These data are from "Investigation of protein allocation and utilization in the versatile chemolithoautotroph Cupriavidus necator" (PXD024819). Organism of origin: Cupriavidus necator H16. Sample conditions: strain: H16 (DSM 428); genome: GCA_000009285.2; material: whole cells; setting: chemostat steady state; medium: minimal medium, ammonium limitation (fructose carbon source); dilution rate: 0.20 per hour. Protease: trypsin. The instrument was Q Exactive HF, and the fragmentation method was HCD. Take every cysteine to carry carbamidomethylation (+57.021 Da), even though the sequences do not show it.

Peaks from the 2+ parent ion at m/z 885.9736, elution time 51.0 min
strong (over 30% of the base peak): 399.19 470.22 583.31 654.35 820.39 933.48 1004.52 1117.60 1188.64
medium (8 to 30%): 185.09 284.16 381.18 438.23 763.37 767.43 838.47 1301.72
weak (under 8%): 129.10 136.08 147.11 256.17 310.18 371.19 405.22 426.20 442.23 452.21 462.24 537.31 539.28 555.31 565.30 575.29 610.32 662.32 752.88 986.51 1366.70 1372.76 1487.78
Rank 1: (+26)-TGVDALAIAIGTSHGAYK, probable
Modifications: an acetaldehyde adduct on the N-terminus
Intensity explained: 95%
Bonds covered: 15 of 17
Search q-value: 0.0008
Order not fixed by the main ion series: T1-G2, G15-A16
Fragment assignments:
y1	147.11
y2	310.18
y4	438.23
y5	575.29
y6	662.32
y7	763.37
y8	820.39
y9	933.48
y10	1004.52
y11	1117.60
y12	1188.64
y13	1301.72
y14	1372.76
y15	1487.78
b2	185.09
b3	284.16
b4	399.19
b5	470.22
b6	583.31
b7	654.35
b8	767.43
b9	838.47
y1-H2O	129.10
y10-H2O	986.51
b4-H2O	381.18
b5-H2O	452.21
b6-H2O	565.30
a3	256.17
a4	371.19
a5	442.23
a6	555.31
imm. Y	136.08